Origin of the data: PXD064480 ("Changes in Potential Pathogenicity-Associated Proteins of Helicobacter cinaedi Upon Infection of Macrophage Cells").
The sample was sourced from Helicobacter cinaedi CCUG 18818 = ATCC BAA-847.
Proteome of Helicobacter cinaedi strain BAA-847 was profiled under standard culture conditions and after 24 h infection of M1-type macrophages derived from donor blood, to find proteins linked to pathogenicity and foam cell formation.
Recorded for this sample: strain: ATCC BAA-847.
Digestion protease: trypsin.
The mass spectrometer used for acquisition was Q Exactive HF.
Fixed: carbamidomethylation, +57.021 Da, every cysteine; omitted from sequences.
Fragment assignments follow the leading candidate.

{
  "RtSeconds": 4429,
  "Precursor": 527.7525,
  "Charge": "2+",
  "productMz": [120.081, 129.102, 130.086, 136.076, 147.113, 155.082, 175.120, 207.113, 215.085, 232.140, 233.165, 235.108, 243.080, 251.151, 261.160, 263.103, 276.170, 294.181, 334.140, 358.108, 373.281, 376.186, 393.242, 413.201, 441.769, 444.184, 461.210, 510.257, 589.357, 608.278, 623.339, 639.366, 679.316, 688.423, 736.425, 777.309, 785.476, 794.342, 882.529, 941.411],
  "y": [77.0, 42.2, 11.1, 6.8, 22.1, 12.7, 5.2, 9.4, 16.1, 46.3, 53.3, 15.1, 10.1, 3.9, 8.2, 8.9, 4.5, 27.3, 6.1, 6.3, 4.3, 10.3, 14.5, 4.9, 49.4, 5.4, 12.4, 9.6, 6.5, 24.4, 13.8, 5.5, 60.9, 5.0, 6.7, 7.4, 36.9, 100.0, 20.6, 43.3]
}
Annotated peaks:
y1: 175.120
y2: 232.140
y4: 461.210
y5: 608.278
y6: 679.316
y7: 794.342
y8: 941.411
b2: 261.160
b3: 376.186
y4-NH3: 444.184
y7-NH3: 777.309
a2: 233.165
internal FD-CO: 235.108
internal FD: 263.103
internal FDA: 334.140
Imm-F: 120.081
Peptide matches:
1) IFDAFNDGR (very strong, 99%)
Mods: none
Calculated mass: 1053.4880 Da
Mass error: +2.4 ppm
Matched intensity: 58%
Bond coverage: 7 of 8
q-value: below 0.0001
Precursor neutral mass: 1053.490 Da
Order taken from the database: N6-D7